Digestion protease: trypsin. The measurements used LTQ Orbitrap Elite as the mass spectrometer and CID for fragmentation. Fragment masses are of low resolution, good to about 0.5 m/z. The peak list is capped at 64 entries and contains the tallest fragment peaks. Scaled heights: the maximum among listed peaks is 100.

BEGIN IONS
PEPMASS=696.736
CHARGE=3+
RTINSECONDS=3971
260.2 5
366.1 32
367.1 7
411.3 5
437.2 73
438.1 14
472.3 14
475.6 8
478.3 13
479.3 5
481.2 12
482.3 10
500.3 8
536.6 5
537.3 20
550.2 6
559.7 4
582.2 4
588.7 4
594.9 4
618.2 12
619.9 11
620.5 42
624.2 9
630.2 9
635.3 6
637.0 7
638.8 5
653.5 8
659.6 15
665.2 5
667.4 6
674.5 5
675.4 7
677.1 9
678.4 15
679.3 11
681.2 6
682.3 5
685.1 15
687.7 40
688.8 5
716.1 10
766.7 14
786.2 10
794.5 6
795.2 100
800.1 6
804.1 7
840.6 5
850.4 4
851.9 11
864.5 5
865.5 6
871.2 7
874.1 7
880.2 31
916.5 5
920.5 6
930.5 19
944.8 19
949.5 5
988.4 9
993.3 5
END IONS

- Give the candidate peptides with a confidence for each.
  #1 LSEGIGTIAAAFYPKPVVVR | very high

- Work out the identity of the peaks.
  - 472.3: y4
- 500.3: b5
- 624.2: y11++ or y18-H2O+++
- 630.2: y18+++ or a7
- 659.6: y12++
- 687.7: b14-H2O++
- 716.1: y13++
- 766.7: y14++
- 786.2: y15-H2O++
- 794.5: y7
- 795.2: y15++
- 851.9: y16++
- 880.2: y17++
- 944.8: y18++
- 988.4: y19++

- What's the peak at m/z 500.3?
  Peak at m/z 500.3, assigned b5: the first 5 residues (LSEGI), charge 1+.

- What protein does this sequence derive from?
  Phosphoenolpyruvate synthase (BAE30_06390, A0A1E7YWU0), residues 565 to 584.